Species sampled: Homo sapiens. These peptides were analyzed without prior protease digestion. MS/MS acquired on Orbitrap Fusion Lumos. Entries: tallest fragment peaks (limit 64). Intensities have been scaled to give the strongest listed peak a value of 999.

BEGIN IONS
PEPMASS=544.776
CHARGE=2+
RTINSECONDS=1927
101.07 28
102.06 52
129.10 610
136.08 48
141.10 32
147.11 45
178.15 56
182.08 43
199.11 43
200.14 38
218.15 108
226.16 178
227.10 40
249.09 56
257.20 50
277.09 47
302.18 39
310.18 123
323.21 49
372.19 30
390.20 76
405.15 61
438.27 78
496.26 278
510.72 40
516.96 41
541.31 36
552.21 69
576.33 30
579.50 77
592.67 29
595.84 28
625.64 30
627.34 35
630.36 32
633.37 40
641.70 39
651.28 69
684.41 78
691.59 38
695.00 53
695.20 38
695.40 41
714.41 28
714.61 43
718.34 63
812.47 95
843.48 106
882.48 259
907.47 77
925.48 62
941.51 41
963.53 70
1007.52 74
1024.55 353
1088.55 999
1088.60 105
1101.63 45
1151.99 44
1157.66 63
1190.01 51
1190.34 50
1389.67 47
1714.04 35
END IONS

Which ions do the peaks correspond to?
y1 +Y	182.08
y2 +K	310.18
y3 +K	438.27
y5 +FV	684.41
y6 +Q	812.47
y7 +E	941.51
b2 +M(+15.99)E	277.09
b3 +Q	405.15
b4 +F	552.21
b5 +V	651.28
b7 +KK	907.47
b7-CH4SO	843.48
a2	249.09
p	1088.55
imm. Q	101.07
imm. E	102.06
imm. Y	136.08

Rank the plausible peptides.
M(+15.99)EQFVKKY
Posterior probability: 99%

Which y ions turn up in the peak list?
y1, y2, y3, y5, y6 and y7.

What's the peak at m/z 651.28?
That's b5 at m/z 651.28, in other words the first 5 residues (MEQFV), charge 1+.